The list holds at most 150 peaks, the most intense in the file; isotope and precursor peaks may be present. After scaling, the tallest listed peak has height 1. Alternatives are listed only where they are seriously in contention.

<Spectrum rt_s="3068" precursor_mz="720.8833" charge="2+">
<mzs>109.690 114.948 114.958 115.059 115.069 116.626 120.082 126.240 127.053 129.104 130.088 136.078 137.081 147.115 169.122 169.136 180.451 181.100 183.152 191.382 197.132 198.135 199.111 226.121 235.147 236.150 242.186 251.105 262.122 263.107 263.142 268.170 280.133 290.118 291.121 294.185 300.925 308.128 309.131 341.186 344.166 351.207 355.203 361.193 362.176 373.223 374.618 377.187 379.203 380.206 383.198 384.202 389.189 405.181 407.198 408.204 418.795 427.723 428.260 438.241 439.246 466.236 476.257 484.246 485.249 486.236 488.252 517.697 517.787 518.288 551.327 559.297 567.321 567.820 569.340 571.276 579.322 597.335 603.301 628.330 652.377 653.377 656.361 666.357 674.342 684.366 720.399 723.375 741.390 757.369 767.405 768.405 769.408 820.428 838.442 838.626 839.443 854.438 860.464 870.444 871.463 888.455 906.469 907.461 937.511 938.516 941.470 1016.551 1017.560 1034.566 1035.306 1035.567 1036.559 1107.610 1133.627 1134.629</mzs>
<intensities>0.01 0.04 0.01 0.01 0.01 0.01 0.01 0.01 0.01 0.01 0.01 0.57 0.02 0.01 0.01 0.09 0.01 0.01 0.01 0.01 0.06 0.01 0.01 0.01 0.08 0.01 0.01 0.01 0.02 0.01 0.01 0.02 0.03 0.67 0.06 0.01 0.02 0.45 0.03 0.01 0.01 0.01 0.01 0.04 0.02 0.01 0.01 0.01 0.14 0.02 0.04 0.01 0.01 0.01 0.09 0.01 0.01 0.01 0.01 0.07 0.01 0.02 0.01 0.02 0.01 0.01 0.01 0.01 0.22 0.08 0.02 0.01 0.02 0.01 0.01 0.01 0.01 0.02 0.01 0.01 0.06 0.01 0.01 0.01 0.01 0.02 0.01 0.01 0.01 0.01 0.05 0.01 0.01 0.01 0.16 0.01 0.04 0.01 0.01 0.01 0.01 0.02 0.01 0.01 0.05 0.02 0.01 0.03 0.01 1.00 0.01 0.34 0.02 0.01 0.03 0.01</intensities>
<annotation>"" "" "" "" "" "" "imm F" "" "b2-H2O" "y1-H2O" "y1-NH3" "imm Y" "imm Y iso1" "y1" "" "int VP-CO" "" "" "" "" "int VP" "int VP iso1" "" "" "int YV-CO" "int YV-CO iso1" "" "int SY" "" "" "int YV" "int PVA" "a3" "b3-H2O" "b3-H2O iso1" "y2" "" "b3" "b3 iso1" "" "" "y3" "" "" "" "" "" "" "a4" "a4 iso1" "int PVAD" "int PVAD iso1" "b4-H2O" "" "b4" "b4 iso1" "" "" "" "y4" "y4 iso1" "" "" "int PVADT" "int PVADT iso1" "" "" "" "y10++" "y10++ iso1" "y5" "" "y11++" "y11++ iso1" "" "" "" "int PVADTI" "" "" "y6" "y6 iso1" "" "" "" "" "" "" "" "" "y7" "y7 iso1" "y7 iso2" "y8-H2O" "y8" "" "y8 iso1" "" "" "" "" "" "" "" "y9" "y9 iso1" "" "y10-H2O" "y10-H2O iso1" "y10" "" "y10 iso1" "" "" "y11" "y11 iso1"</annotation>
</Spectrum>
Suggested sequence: GSYVPVADTISGFK (99%)
Monoisotopic mass: 1439.7296 Da; Precursor error: +15.5 ppm; Matched intensity: 90%; Cleavages seen: 11 of 13; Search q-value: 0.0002; Source protein: ATP synthase subunit beta (atpD, A0A2X0QPK8); Position in protein: 428-441; Organism: Brochothrix thermosphacta; Measured neutral mass: 1439.752 Da; Order not shown by the fragments: G1-Y3

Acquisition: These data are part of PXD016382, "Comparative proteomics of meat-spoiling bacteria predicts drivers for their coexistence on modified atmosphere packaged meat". The sample: material: bacterial cells; medium: meat simulation medium; time: exponential growth phase. Proteolysis: trypsin. Instrument: Q Exactive HF-X (fragmentation by HCD).